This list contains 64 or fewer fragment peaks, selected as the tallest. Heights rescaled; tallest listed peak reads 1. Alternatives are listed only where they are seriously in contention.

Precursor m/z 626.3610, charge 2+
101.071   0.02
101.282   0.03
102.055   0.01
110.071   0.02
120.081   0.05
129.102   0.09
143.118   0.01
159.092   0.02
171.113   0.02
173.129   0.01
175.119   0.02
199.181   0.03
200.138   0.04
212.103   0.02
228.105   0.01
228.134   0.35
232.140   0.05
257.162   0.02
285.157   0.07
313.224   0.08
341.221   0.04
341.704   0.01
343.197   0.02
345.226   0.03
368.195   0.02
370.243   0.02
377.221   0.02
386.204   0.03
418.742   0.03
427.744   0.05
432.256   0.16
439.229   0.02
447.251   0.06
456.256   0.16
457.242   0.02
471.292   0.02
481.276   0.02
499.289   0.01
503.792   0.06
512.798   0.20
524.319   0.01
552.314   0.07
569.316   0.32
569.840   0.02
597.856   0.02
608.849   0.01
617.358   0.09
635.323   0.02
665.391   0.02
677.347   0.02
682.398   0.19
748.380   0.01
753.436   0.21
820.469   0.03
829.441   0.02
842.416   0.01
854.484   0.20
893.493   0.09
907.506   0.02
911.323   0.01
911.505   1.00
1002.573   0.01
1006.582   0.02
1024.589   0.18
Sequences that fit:
#1 GGLIGTAIHSIGR: very high, 99%
PTMs: none
Molecular formula: C54H94N18O16
Theoretical neutral mass: 1250.7095 Da
Error: -1.7 ppm
Explained intensity: 87%
Backbone bonds with an ion: 11 of 12
From protein: Cell division protein FtsA (Amuc_1101, B2UR42)
Position in protein: 322-334
Organism: Akkermansia muciniphila
Precursor neutral mass: 1250.707 Da
Cleavage: one end was not made by the enzyme
Residues whose order the peaks leave open: G2-L3
Assignments: 911.505 -> y9 | 228.134 -> b3 | 569.316 -> y5 | 753.436 -> y7 | 512.798 -> y10^2 | 854.484 -> y8 | 682.398 -> y6 | 1024.589 -> y10 | 456.256 -> y9^2 | 432.256 -> y4 | 893.493 -> y9-18 | 617.358 -> precursor-18^2 | 313.224 -> a4 | 552.314 -> b7-18 | 503.792 -> y10-18^2 | 447.251 -> y9-18^2 | 427.744 -> y8^2 | 232.140 -> y2 | 200.138 -> a3 | 341.221 -> b4 | 418.742 -> y8-18^2 | 820.469 -> b9 | 345.226 -> y3 | 665.391 -> b8-18 | 377.221 -> y7^2 | 110.071 -> immonium H | 481.276 -> b6-18 | 175.119 -> y1 | 343.197 -> internal IGTA | 471.292 -> a6 | 1006.582 -> y10-18 | 171.113 -> internal GL | 907.506 -> b10 | 597.856 -> y12^2 | 143.118 -> internal GL-28 | 341.704 -> y6^2 | 499.289 -> b6 | 1002.573 -> b11-18

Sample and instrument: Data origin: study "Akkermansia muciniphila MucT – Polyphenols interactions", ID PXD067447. The sample was taken from Akkermansia muciniphila ATCC BAA-835. Experimental condition: strain: MucT (ATCC BAA-835); material: cells; medium: basal medium; treatment: vehicle control; time: 21 h. The digesting enzyme was trypsin. Run on Orbitrap Exploris 480, fragmented with HCD.